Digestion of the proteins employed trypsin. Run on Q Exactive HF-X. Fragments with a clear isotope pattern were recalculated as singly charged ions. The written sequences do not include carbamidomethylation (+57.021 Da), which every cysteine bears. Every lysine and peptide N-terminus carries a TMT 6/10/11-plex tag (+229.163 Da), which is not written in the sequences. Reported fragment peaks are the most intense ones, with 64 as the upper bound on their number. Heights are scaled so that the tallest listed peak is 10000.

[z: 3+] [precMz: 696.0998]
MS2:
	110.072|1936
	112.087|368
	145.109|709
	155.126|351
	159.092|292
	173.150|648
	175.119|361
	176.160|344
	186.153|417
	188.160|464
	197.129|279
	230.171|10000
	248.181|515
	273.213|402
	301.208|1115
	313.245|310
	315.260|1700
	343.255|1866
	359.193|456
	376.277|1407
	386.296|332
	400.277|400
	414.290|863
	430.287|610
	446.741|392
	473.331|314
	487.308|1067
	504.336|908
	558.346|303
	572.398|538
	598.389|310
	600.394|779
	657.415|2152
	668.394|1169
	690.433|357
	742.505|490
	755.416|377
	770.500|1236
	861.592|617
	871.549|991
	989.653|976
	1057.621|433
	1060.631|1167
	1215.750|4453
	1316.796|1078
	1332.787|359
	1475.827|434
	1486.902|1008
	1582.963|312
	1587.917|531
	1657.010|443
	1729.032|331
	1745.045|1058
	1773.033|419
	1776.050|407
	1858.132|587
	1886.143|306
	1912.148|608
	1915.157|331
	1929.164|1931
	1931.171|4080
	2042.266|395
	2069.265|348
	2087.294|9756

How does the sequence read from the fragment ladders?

The precursor at m/z 696.0998, charge 3+, has a neutral mass of 2085.278 Da.

The y series is read from the C-terminus and starts from water plus a proton (19.018):
y1 376.277: +357.259 = K(+229.16)
y2 504.336: +128.059 = Q
y3 861.592: +357.256 = K(+229.16)
y4 989.653: +128.061 = Q
y6 1215.750: +226.097 = possibly E + P
y7 1316.796: +101.046 = T
y9 1486.902: +170.106 = possibly A + V, or G + L/I
y11 1657.010: +170.108 = possibly A + V, or G + L/I
Step from the last y ion to MH+: 429.27 = possibly L/I + S, or T + V, after taking off the terminal +229.16

b ladder from the N-terminus, baseline proton = 1.007:
b1 343.255: +342.248 = L/I with the terminal +229.16
b2 430.287: +87.032 = S
b3 487.308: +57.021 = G
b4 600.394: +113.086 = L/I
b5 657.415: +57.021 = G
b6 770.500: +113.085 = L/I
b7 871.549: +101.049 = T
b(n) 1582.963: +711.414 = a stretch of undetermined residues
From the final b ion to the whole peptide (MH+ minus water): 485.31 = possibly K(+229.16) + Q

What the steps support is LSGLGLT{226.097}QKQK; they leave the rest open. Read L as L or I.

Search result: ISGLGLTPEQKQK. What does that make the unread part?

226.097: PE, 226.095 by calculation
Peptide mass: 2085.277 Da (calculated).

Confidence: 99%
Peak labels:
  230.171 cleaved tag
  315.260 a1
  343.255 b1
  376.277 y1
  430.287 b2
  487.308 b3
  504.336 y2
  572.398 a4
  600.394 b4
  657.415 b5
  742.505 a6
  770.500 b6
  861.592 y3
  871.549 b7
  989.653 y4
  1215.750 y6
  1316.796 y7
  1486.902 y9
  1582.963 b11
  1657.010 y11